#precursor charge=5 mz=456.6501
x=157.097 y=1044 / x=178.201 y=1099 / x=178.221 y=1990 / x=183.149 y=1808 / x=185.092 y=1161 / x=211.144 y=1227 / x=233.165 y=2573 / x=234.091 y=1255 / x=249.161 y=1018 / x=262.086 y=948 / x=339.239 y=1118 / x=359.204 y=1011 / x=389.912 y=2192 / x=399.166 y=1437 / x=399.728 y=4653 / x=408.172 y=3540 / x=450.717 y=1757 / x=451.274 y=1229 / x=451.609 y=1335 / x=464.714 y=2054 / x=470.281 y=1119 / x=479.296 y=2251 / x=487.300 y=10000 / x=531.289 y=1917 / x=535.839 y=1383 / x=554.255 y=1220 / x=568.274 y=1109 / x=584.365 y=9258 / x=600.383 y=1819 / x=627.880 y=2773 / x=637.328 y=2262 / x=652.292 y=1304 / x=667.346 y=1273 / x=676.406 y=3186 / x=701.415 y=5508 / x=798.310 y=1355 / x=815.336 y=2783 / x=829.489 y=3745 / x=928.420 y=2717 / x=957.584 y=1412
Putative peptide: C[Carbamidomethyl]TVTHTDLPSPLKQTISRPK
Assignment confidence: near certain, 99%
Precursor error: +1.6 ppm; Intensity explained: 66%; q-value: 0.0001; Neutral mass: 2278.214 Da; Order not fixed by the main ion series: C1-T2, V3-D7, Q14-T15, S17-K20
Ions assigned: 487.300: y_4 | 600.383: y_5 | 829.489: y_7 | 957.584: y_8 | 479.296: y_8 2+ | 535.839: y_9 2+ | 584.365: y_10 2+ | 389.912: y_10 3+ | 627.880: y_11 2+ | 676.406: y_12 2+ | 451.274: y_12 3+ | 262.086: b_2 | 815.336: b_7 | 408.172: b_7 2+ | 928.420: b_8 | 464.714: b_8 2+ | 399.166: b_7-H2O 2+ | 234.091: a_2 | 157.097: internal-PS-CO | 183.149: internal-LP-CO | 185.092: internal-PS | 211.144: internal-LP | 339.239: internal-PLK | 451.609: y_12 3+ iso1

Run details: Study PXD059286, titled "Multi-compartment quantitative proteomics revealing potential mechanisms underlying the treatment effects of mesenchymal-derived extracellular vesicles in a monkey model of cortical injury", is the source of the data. Sample: Macaca mulatta. Sample conditions: material: depleted plasma; health: cortical injury of primary motor cortex; time: 14 days after injury (before second infusion). Proteolysis was carried out with trypsin. Fragmentation was carried out by HCD, with Orbitrap Fusion Lumos as the instrument.